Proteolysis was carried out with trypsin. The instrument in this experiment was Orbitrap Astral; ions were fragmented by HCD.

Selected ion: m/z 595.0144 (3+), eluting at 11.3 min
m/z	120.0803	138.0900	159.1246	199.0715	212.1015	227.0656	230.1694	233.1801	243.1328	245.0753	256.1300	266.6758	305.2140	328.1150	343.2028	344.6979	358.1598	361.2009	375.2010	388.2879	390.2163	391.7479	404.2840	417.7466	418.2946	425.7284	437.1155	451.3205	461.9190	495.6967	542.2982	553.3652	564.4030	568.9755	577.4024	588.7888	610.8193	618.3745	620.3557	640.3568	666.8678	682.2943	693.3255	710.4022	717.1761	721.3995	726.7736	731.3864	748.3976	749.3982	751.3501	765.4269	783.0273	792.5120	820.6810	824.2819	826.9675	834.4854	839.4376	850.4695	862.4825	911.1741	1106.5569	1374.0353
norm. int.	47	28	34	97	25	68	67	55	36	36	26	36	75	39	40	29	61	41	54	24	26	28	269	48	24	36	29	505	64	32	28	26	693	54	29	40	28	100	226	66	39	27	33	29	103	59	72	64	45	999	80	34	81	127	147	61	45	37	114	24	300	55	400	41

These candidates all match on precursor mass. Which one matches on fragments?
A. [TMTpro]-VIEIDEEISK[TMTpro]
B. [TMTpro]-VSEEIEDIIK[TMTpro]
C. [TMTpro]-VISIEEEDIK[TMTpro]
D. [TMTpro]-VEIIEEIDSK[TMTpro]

B. The counts of b and y ions that match are 2 for A, 8 for B, 3 for C and 2 for D.

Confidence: 99%
Peak assignments: b4 749.3982 | y2 564.4030 | y1 451.3205 | b7 1106.5569 | b5 862.4825 | b1 404.2840 | b3 620.3557 | y4 792.5120 | tag ion 305.2140 | int ED-H2O 227.0656 | b4-H2O 731.3864 | int IED 358.1598 | a4 721.3995 | a5 834.4854 | int ED 245.0753 | int EI 243.1328